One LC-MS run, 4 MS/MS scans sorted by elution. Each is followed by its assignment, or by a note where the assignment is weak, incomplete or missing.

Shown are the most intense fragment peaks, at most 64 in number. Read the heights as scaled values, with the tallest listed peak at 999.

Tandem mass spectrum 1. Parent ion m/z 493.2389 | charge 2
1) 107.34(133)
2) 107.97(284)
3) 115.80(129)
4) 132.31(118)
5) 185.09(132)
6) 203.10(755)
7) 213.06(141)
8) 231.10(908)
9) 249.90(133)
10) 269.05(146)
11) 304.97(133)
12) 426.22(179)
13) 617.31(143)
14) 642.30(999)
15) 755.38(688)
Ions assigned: y(5) at 642.30, b(2) at 231.10, a(2) at 203.10, y(6) at 755.38, y(3) at 426.22
Candidates, best first:
1) TEISEMNR(+6) 0.70
2) something unlisted 0.30

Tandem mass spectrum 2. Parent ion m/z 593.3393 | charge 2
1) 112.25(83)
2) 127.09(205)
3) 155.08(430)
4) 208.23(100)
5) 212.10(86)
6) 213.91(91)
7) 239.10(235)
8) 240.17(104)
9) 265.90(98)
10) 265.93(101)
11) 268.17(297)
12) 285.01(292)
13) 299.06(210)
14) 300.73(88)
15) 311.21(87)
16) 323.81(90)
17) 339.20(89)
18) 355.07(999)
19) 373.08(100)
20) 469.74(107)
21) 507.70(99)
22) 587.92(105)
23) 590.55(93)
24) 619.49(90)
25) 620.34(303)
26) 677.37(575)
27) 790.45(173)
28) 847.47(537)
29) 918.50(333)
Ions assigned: y(7) at 677.37, y(9) at 847.47, b(2) at 155.08, y(10) at 918.50, y(6) at 620.34, b(3) at 268.17, a(2) at 127.09, y(8) at 790.45, a(3) at 240.17, b(4) at 339.20, a(4) at 311.21, int GPG at 212.10
Candidates, best first:
1) GPLAGLGPGSTPR(+6) 0.99

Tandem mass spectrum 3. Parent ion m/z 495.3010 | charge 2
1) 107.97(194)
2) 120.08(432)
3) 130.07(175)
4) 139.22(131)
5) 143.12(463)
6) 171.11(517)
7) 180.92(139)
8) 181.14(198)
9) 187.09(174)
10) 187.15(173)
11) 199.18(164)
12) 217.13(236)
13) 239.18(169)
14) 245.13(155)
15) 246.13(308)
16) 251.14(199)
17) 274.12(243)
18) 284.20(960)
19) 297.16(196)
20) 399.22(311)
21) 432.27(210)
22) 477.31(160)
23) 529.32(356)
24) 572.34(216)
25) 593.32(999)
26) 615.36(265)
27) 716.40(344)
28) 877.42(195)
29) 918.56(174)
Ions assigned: y(5) at 593.32, b(3) at 284.20, b(2) at 171.11, a(2) at 143.12, y(5)-CH4SO at 529.32, y(3) at 399.22, y(4)-CH4SO at 432.27, y(5)++ at 297.16
Candidates, best first:
1) GLLLPPPM(ox)K(+8) 0.95

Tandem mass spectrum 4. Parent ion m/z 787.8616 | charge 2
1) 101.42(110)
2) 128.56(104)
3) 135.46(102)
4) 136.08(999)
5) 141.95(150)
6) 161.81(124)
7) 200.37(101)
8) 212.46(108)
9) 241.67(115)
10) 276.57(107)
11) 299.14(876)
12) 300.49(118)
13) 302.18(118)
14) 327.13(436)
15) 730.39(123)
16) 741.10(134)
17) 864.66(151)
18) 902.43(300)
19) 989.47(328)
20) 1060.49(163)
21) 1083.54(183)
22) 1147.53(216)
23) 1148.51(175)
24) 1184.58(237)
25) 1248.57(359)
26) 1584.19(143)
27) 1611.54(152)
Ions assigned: Y immonium at 136.08, a(2) at 299.14, b(2) at 327.13, y(12) at 1248.57, y(9) at 989.47, y(8) at 902.43, y(12)-CH4SO at 1184.58, y(11) at 1147.53, y(11)-CH4SO at 1083.54, y(10) at 1060.49, y(6) at 730.39
Candidates, best first:
1) YYTSASGDEM(ox)VSLK(+8) 0.90

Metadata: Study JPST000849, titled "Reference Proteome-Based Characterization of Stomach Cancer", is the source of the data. The sample material stems from Homo sapiens. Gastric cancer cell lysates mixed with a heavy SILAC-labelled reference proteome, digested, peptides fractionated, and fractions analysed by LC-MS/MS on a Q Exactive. Recorded for this sample: strain: MKN-45; material: cells; health: stomach cancer; fraction: fraction 7. enzyme=trypsin. MS instrument: Q Exactive | fragmentation: HCD.